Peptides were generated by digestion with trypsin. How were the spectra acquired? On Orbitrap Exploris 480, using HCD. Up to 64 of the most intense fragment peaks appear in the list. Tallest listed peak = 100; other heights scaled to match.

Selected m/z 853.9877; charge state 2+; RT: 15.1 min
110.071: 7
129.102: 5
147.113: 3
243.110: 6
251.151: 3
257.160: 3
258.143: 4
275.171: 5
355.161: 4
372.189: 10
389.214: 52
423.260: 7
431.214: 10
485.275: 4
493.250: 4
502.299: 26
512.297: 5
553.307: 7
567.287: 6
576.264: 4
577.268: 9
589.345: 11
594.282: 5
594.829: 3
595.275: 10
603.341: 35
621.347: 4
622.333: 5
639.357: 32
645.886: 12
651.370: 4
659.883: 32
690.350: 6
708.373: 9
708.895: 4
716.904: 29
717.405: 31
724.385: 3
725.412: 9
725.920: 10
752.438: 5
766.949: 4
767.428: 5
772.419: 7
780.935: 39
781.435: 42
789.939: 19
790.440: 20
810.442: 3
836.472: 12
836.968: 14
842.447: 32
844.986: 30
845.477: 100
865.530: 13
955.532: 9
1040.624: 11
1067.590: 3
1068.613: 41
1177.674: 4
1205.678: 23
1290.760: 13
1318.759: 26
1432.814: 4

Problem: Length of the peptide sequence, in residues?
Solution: Number of residues: 15.

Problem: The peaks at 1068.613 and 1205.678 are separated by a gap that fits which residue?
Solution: Observed difference: 137.065. Matching residue: histidine (H). Residue mass: 137.059.

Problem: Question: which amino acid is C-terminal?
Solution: Lysine, symbol K.

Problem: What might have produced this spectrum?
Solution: RANGLKSDLIHINQK - confident

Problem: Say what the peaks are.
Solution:
147.11 y1
275.17 y2
389.21 y3
502.30 y4
639.36 y5
752.44 y6
865.53 y7
1067.59 y9
512.30 b5
842.45 b8
955.53 b9
1068.61 b10
1205.68 b11
603.34 b11(2+)
1318.76 b12
659.88 b12(2+)
1432.81 b13
716.90 b13(2+)
780.94 b14(2+)
129.10 y1-H2O
257.16 y2-H2O
258.14 y2-NH3
372.19 y3-NH3
485.28 y4-NH3
622.33 y5-NH3
1177.67 y10-H2O
1290.76 y11-H2O
767.43 y14-NH3(2+)
594.83 b11-NH3(2+)
651.37 b12-NH3(2+)
772.42 b14-NH3(2+)
1040.62 a10
844.99 precursor-H2O(2+)
845.48 precursor-NH3(2+)
243.11 int. NQ
251.15 int. IH
493.25 int. HINQ
110.07 imm(H)
717.41 b13(2+) isotope
781.44 b14(2+) isotope

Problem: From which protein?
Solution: Peptidoglycan-binding LysM (Amuc_0821, B2UQB9), residues 143 to 157.

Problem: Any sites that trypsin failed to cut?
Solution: Total missed: 2 (after R1 and K6).